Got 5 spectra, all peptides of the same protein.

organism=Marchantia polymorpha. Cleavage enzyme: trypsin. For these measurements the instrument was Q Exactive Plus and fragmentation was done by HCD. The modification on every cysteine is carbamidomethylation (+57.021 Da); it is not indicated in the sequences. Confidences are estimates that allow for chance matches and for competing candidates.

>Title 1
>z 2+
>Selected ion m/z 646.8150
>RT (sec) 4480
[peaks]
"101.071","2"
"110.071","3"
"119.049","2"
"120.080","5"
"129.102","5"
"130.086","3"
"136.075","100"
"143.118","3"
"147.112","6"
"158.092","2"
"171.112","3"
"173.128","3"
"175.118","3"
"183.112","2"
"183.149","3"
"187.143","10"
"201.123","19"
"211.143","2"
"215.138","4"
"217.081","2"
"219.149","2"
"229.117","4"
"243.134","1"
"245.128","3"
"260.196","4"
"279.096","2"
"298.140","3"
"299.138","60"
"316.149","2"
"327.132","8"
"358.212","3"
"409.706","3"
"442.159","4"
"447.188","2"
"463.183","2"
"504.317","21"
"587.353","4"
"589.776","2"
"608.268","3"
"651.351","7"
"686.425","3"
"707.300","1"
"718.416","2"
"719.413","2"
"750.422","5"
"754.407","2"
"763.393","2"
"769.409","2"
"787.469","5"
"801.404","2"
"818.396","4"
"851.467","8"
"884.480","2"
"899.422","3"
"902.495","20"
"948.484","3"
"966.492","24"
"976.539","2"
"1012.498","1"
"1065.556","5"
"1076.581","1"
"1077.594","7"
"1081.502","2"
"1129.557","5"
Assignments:
  147.112 y1 +K
  260.196 y2 +L
  504.317 y4 +PF
  651.351 y5 +M[Oxidation]
  750.422 y6 +V
  851.467 y7 +T
  966.492 y8 +D
  1129.557 y9 +Y
  327.132 b2 +YY
  442.159 b3 +D
  129.102 y1-H2O
  130.086 y1-NH3
  587.353 y5-CH4SO
  686.425 y6-CH4SO
  787.469 y7-CH4SO
  902.495 y8-CH4SO
  948.484 y8-H2O
  1065.556 y9-CH4SO
  299.138 a2
  173.128 internal-TV-CO
  183.112 internal-TV-H2O
  201.123 internal-TV
  217.081 internal-DT
  245.128 internal-PF
  279.096 internal-YD
  298.140 internal-DTV-H2O
  316.149 internal-DTV
  358.212 internal-PFL
  463.183 internal-DTVM[Oxidation]
  120.080 imm F
  136.075 imm Y
Top hit: YYDTVM[Oxidation]PFLK - 0.99

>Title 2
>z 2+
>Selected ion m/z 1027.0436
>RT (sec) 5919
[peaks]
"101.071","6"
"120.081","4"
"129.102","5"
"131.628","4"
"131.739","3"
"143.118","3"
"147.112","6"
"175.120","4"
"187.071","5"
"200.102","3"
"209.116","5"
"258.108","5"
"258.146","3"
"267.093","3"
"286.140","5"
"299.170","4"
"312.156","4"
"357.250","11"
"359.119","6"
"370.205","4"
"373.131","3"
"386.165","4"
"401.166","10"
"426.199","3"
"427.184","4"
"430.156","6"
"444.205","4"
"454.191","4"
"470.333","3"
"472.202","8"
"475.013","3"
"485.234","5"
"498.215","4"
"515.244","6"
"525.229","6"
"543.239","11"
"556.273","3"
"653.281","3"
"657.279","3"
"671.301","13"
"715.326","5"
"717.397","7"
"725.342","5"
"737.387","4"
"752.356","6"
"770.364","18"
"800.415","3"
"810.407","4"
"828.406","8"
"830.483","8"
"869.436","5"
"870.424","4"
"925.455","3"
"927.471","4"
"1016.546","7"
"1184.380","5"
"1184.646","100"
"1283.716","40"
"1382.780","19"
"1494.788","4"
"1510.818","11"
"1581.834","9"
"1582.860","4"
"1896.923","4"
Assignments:
  147.112 y1 +K
  357.250 y3 +PL
  470.333 y4 +L
  717.397 y6 +SC
  830.483 y7 +L
  1016.546 y8 +W
  1184.646 y10 +PA
  1283.716 y11 +V
  1382.780 y12 +V
  286.140 b3 +DGI
  401.166 b4 +D
  472.202 b5 +A
  543.239 b6 +A
  671.301 b7 +Q
  770.364 b8 +V
  869.436 b9 +V
  129.102 y1-H2O
  454.191 b5-H2O
  525.229 b6-H2O
  653.281 b7-H2O
  752.356 b8-H2O
  258.146 a3
  444.205 a5
  515.244 a6
  187.071 internal-DA
  200.102 internal-AQ
  258.108 internal-DAA
  299.170 internal-AQV
  370.205 internal-AAQV
  386.165 internal-DAAQ
  715.326 internal-PAWLSC
  101.071 imm Q
Top hit: DGIDAAQVVPAWLSCLPLK - 0.99

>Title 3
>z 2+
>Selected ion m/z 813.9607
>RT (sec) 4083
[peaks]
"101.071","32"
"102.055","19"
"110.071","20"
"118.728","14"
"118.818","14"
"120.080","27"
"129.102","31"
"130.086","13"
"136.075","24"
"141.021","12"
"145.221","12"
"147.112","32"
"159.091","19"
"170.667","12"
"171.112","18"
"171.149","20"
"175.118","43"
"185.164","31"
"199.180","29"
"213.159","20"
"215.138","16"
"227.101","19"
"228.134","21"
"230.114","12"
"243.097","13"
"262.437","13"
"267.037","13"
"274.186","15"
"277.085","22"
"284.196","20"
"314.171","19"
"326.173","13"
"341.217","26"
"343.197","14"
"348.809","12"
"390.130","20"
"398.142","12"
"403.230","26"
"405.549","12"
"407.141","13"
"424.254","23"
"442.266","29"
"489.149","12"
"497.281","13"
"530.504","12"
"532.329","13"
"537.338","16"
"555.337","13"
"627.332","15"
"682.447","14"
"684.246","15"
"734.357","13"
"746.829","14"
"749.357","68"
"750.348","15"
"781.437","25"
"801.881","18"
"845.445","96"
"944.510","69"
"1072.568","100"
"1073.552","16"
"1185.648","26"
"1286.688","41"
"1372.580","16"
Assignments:
  175.118 y1 +R
  274.186 y2 +V
  403.230 y3 +E
  845.445 y7
  944.510 y8 +V
  1072.568 y9 +Q
  1185.648 y10 +L
  1286.688 y11 +T
  213.159 b2 +LV
  341.217 b3 +Q
  442.266 b4 +T
  424.254 b4-H2O
  537.338 b5-H2O
  185.164 a2
  343.197 internal-QTL
  101.071 imm Q
  102.055 imm E
Top hit: LVQTLQVSQQVEVR - 0.99

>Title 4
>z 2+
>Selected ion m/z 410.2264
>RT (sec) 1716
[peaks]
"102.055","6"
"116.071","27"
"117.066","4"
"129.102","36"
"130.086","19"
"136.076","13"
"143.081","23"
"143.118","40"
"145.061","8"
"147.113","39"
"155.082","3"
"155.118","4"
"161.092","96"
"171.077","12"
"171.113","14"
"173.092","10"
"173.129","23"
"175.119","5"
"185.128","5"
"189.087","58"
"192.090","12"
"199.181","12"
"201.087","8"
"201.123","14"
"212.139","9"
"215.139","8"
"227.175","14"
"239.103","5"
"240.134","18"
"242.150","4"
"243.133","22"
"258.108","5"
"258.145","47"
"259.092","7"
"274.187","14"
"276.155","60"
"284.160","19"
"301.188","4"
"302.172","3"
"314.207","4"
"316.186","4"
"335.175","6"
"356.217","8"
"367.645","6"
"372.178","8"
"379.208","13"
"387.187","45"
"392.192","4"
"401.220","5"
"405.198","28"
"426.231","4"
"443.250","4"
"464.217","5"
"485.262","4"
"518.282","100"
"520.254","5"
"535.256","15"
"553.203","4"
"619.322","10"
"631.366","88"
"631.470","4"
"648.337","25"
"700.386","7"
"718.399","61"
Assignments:
  147.113 y1 +K
  276.155 y2 +E
  405.198 y3 +E
  518.282 y4 +L
  631.366 y5 +I
  316.186 y5^2
  718.399 y6 +S
  189.087 b2 +TS
  302.172 b3 +I
  129.102 y1-H2O
  130.086 y1-NH3
  258.145 y2-H2O
  387.187 y3-H2O
  700.386 y6-H2O
  171.077 b2-H2O
  284.160 b3-H2O
  161.092 a2
  401.220 prec-H2O^2
  173.129 internal-SI-CO
  199.181 internal-IL-CO
  201.123 internal-SI
  215.139 internal-LE-CO
  227.175 internal-IL
  243.133 internal-LE
  259.092 internal-EE
  314.207 internal-SIL
  356.217 internal-ILE
  372.178 internal-LEE
  443.250 internal-SILE
  485.262 internal-ILEE
  102.055 imm E
Top hit: TSILEEK - 0.99

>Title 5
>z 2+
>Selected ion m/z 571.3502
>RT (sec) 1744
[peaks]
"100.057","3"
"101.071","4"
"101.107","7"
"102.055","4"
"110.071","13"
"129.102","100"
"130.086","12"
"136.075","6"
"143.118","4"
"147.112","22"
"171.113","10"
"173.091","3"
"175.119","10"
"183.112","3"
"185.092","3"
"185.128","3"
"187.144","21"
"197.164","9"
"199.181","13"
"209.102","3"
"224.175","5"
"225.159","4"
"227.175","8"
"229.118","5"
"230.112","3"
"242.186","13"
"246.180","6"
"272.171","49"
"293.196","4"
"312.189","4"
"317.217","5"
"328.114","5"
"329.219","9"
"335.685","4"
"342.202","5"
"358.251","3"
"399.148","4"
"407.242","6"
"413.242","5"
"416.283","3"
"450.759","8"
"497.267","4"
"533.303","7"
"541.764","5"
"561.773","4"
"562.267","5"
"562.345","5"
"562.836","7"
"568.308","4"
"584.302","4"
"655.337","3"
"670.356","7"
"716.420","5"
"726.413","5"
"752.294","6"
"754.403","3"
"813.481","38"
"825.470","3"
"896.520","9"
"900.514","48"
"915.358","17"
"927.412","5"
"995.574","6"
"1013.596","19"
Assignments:
  147.112 y1 +K
  246.180 y2 +V
  317.217 y3 +A
  416.283 y4 +V
  716.420 y7 +ATQ
  813.481 y8 +P
  407.242 y8^2
  900.514 y9 +S
  450.759 y9^2
  1013.596 y10 +L
  242.186 b2 +KL
  329.219 b3 +S
  726.413 b7
  825.470 b8 +V
  413.242 b8^2
  896.520 b9 +A
  995.574 b10 +V
  129.102 y1-H2O
  130.086 y1-NH3
  224.175 b2-H2O
  225.159 b2-NH3
  312.189 b3-NH3
  101.107 a1
  562.345 prec-H2O^2
  562.836 prec-NH3^2
  143.118 internal-VA-CO
  171.113 internal-VA
  173.091 internal-AT
  185.092 internal-SP
  230.112 internal-TQ
  497.267 internal-PATQV
  568.308 internal-PATQVA
  101.071 imm Q
Top hit: KLSPATQVAVK - 0.99

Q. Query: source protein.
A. TOG domain-containing protein (AXG93_1440s1130, A0A176W1X6).

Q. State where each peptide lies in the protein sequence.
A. LVQTLQVSQQVEVR (62-75), KLSPATQVAVK (96-106), YYDTVMPFLK (542-551), TSILEEK (683-689), DGIDAAQVVPAWLSCLPLK (1004-1022).

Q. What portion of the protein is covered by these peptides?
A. Coverage by residue: 61 of 1120 (5%).